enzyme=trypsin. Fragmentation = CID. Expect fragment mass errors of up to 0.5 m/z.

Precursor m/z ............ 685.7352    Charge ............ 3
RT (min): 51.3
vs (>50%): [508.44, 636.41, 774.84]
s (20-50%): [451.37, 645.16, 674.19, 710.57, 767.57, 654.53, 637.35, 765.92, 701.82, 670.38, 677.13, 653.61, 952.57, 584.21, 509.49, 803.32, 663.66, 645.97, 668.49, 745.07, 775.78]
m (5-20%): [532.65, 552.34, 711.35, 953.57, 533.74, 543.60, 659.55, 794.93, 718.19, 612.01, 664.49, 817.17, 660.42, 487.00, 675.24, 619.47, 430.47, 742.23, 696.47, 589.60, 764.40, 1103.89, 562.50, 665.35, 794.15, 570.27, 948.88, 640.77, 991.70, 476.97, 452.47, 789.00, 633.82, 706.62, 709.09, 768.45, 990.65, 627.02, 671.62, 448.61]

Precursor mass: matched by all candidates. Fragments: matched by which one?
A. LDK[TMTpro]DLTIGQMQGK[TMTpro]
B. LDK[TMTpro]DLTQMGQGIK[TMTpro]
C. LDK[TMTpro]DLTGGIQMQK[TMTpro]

Selected: A, LDK[TMTpro]DLTIGQMQGK[TMTpro]. Ion types: b and y; matched: 17 for A, 8 for B and 8 for C.

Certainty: 99%
What each peak is: y1 (451.37) | y1 isotope (452.47) | y6^2+ (476.97) | y2 (508.44) | y2 isotope (509.49) | b7^2+ (552.34) | y3 (636.41) | y3 isotope (637.35) | b9^2+ (645.16) | b10^2+ (710.57) | y4 (767.57) | y4 isotope (768.45) | b11^2+ (774.84) | y6 (952.57) | y6 isotope (953.57) | b6 (990.65)